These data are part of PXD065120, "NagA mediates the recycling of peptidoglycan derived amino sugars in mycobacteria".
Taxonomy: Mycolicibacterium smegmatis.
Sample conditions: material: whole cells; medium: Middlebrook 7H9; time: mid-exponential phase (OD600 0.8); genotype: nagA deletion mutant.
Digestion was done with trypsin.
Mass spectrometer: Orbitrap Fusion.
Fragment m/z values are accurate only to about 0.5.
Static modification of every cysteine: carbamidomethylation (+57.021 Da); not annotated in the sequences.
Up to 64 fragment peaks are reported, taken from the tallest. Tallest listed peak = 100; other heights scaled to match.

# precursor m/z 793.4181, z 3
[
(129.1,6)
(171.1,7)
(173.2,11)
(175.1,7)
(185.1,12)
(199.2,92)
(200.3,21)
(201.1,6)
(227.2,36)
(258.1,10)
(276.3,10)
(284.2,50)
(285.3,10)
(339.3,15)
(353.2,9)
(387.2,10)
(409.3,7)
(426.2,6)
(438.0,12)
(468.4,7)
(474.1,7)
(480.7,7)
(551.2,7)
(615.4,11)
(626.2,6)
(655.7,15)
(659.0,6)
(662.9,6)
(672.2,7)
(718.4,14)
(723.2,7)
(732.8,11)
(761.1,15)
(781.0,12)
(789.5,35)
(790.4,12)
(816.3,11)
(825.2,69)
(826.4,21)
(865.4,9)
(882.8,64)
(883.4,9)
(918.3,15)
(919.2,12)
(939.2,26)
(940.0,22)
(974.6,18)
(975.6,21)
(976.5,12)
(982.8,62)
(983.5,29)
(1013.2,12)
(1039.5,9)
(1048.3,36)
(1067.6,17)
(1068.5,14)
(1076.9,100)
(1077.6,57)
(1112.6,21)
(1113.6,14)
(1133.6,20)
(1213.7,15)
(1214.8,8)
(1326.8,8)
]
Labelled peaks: y1-H2O at 129.1 | a2 at 199.2 | b2 at 227.2 | b3 at 284.2 | y4-NH3 or a4 at 387.2 | y6 or b6 at 615.4 | y19(3+) or y12-NH3(2+) at 655.7 | y21(3+) at 718.4 | y13(2+) at 732.8 | y14(2+) at 761.1 | y15(2+) at 789.5 | y16(2+) at 825.2 | y17(2+) or b17(2+) at 882.8 | y18(2+) at 939.2 | y9 at 975.6 | y9+i at 976.5 | y19(2+) at 982.8 | y20(2+) at 1048.3 | y21-H2O(2+) at 1067.6 | y21(2+) at 1076.9 | y10 at 1112.6 | y10+i at 1113.6 | y11 at 1213.7 | y11+i at 1214.8 | y12 at 1326.8
Peptide matches:
1. LLGMSLDAGGHLTHGFRPNISGK: 99%
Modified residues: none; Formula: C104H168N32O30S; Explained intensity: 61%; Protein match: Serine hydroxymethyltransferase (glyA, A0R2V7); Order taken from the database: L6-D7, G15-K23